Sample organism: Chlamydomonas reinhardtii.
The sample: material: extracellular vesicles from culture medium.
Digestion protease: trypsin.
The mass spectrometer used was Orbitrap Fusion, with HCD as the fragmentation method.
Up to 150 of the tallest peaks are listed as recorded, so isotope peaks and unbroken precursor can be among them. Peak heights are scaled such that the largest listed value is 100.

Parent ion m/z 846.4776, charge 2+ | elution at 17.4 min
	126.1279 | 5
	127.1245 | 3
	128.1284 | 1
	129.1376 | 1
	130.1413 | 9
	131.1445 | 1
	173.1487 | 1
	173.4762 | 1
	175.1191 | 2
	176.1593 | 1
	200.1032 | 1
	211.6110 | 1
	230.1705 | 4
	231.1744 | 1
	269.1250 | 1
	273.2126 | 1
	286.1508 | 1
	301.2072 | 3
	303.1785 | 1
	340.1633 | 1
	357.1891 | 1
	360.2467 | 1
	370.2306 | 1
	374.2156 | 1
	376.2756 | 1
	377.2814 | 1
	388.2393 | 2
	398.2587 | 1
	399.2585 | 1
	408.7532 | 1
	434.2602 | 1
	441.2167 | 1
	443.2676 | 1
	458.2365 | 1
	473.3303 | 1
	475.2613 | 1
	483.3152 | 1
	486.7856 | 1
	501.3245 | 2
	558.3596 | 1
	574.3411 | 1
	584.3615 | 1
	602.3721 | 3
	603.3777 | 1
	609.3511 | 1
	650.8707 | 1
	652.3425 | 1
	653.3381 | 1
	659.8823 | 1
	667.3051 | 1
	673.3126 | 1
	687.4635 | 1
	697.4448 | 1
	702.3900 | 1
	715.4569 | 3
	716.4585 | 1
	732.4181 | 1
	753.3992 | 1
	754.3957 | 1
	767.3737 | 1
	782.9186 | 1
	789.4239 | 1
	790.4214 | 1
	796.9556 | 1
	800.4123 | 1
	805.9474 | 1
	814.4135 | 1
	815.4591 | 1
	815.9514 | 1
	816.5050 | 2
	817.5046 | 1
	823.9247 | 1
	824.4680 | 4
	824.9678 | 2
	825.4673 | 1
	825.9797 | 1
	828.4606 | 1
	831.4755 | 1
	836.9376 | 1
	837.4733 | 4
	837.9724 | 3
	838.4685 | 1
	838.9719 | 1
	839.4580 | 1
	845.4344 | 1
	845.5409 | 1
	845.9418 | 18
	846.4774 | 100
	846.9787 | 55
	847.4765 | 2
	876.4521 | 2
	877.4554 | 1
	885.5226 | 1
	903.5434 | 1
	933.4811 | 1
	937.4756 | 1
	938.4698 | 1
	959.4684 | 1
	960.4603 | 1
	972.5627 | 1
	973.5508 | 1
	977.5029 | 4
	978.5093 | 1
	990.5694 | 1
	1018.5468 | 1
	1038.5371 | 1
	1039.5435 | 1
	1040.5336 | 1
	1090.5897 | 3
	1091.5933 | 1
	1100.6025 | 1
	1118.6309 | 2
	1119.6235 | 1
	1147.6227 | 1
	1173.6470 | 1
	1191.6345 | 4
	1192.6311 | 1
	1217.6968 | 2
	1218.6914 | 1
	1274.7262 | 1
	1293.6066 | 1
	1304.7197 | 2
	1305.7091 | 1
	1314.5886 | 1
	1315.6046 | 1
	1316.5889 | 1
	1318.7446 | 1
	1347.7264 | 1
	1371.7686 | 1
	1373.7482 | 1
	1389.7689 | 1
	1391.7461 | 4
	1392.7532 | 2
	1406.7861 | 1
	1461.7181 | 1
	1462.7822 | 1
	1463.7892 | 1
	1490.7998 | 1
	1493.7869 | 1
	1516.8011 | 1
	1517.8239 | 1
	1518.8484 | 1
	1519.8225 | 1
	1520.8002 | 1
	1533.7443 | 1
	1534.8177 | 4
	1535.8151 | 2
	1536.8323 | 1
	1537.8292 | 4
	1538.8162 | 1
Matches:
1. (tmt)-ASLTITSSQVTAQR | confident
Modified residues: a TMT 6/10/11-plex tag on the N-terminus
Molecular formula: C68[13C]4H127N20[15N]O25
Monoisotopic mass: 1690.9417 Da
Share of listed intensity explained: 79%
Cleavages seen: 13 of 13
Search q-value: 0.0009
From protein: Uncharacterized protein (CHLRE_14g616700v5, A0A2K3CXM6)
Protein's organism: Chlamydomonas reinhardtii
Order not fixed by the main ion series: none
Explained peaks: 175.1191 [y1], 303.1785 [y2], 374.2156 [y3], 475.2613 [y4], 702.3900 [y6], 789.4239 [y7], 876.4521 [y8], 977.5029 [y9], 1090.5897 [y10], 1191.6345 [y11], 1304.7197 [y12], 1391.7461 [y13], 301.2072 [b1], 388.2393 [b2], 501.3245 [b3], 602.3721 [b4], 715.4569 [b5], 816.5050 [b6], 903.5434 [b7], 990.5694 [b8], 1118.6309 [b9], 1217.6968 [b10], 1318.7446 [b11], 286.1508 [y2-NH3], 357.1891 [y3-NH3], 458.2365 [y4-NH3], 1373.7482 [y13-H2O], 370.2306 [b2-H2O], 483.3152 [b3-H2O], 584.3615 [b4-H2O], 697.4448 [b5-H2O], 885.5226 [b7-H2O], 972.5627 [b8-H2O], 1371.7686 [b12-H2O], 273.2126 [a1], 360.2467 [a2], 473.3303 [a3], 687.4635 [a5], 837.4733 [parent-H2O^2], 846.4774 [parent^2], 200.1032 [AQ internal], 230.1705 [cleaved tag], 126.1279 [reporter], 127.1245 [reporter], 128.1284 [reporter], 129.1376 [reporter], 130.1413 [reporter], 131.1445 [reporter], 231.1744 [cleaved tag M+1], 603.3777 [b4 M+1], 716.4585 [b5 M+1], 790.4214 [y7 M+1], 817.5046 [b6 M+1], 837.9724 [parent-H2O^2 M+1], 838.4685 [parent-H2O^2 M+2], 838.9719 [parent-H2O^2 M+3], 846.9787 [parent^2 M+1], 847.4765 [parent^2 M+2], 877.4554 [y8 M+1], 978.5093 [y9 M+1], 1091.5933 [y10 M+1], 1192.6311 [y11 M+1], 1218.6914 [b10 M+1], 1392.7532 [y13 M+1]